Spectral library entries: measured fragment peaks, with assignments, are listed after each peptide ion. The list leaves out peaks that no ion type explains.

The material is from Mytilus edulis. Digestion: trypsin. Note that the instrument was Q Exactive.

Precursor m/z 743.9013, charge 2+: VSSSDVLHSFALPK
(110.07 218) [immonium H]
(120.08 163) [immonium F]
(129.10 334) [y1-18]
(130.09 93) [y1-17]
(147.11 231) [y1]
(159.11 134) [a2]
(169.10 81) [b2-18]
(175.07 60) [int. SS]
(187.11 135) [b2]
(226.15 225) [y2-18]
(244.16 999) [y2]
(251.15 94) [int. LH]
(256.13 64) [b3-18]
(290.10 83) [int. SSD]
(306.15 58) [int. SFA]
(357.25 72) [y3]
(377.13 86) [int. SSSD]
(443.20 117) [int. HSFA]
(448.20 59) [a5]
(458.19 89) [b5-18]
(476.20 142) [b5]
(662.39 136) [y6]
(694.36 88) [y13(2+)]
(797.41 52) [a8]
(799.44 245) [y7]
(825.41 84) [b8]
(894.42 53) [b9-18]
(912.52 123) [y8]
(1041.51 82) [b10-18]
(1059.51 56) [b10]
(1130.54 294) [b11]
(1213.66 71) [y11]
(1243.63 150) [b12]
(1300.69 84) [y12]
Match confidence: 0.99

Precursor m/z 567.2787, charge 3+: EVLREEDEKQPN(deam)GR
(158.09 78) [y1-17]
(175.12 205) [y1]
(201.12 159) [a2]
(222.61 72) [y4(2+)]
(229.12 35) [b2]
(232.14 744) [y2]
(240.13 180) [int. EK-18]
(258.14 34) [int. EK]
(347.17 464) [y3]
(386.20 64) [int. EKQ]
(426.21 95) [y4-18]
(427.19 72) [y4-17]
(444.22 999) [y4]
(555.25 156) [y5-17]
(572.28 71) [y5]
(619.80 165) [b10-18(2+)]
(628.81 132) [b10(2+)]
(629.31 136) [b10(2+) iso1]
(736.35 36) [y12(2+)]
(756.39 60) [b6]
(853.40 155) [b7-18]
(871.41 696) [b7]
(972.46 78) [a8]
(982.44 92) [b8-18]
(1000.46 319) [b8]
(1128.55 231) [b9]
Match confidence: 0.99

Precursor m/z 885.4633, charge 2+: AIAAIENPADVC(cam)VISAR
(157.13 174) [a2]
(158.09 21) [y1-17]
(169.10 21) [int. PA]
(175.12 132) [y1]
(185.13 235) [b2]
(243.13 31) [int. IE]
(244.09 29) [int. EN]
(256.16 481) [b3]
(284.12 37) [int. PAD]
(299.20 56) [a4]
(314.17 32) [int. AIE]
(327.20 390) [b4]
(333.19 93) [y3]
(385.20 25) [int. AAIE]
(440.28 104) [b5]
(454.23 33) [int. IENP]
(544.28 50) [y10(2+)]
(545.33 31) [y5]
(705.36 181) [y6]
(804.44 330) [y7]
(919.46 173) [y8]
(990.50 44) [y9]
(1087.55 999) [y10]
(1201.59 472) [y11]
(1312.62 46) [y12-18]
(1330.63 636) [y12]
Match confidence: 0.99

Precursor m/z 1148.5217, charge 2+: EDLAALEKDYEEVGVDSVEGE
(159.11 192) [int. SV-28]
(187.11 403) [int. SV]
(201.12 201) [int. DL-28]
(203.06 356) [int. DS]
(229.12 550) [int. DL]
(245.08 726) [b2]
(272.12 360) [int. GVD]
(284.12 819) [int. VDS-18]
(300.15 217) [int. DLA]
(302.13 507) [int. VDS]
(316.11 827) [y3-18]
(334.12 503) [y3]
(340.15 457) [b3-18]
(358.16 887) [b3]
(359.16 485) [int. GVDS]
(371.19 677) [int. DLAA]
(385.21 186) [int. AALE]
(411.19 613) [b4-18]
(429.20 686) [b4]
(431.18 400) [int. DSVE]
(472.24 229) [a5]
(482.22 740) [b5-18]
(500.23 999) [b5]
(613.32 485) [b6]
(703.82 426) [b12(2+)]
(704.32 461) [b12(2+) iso1]
(742.36 501) [b7]
(791.35 185) [y8]
(967.48 175) [b9-18]
(985.49 552) [b9]
(986.48 633) [b9 iso1]
(1259.58 187) [b11-18]
(1277.59 672) [b11]
(1389.60 449) [b12-17]
(1406.65 843) [b12]
(1488.69 208) [b13-17]
(1505.70 676) [b13]
Match confidence: 0.99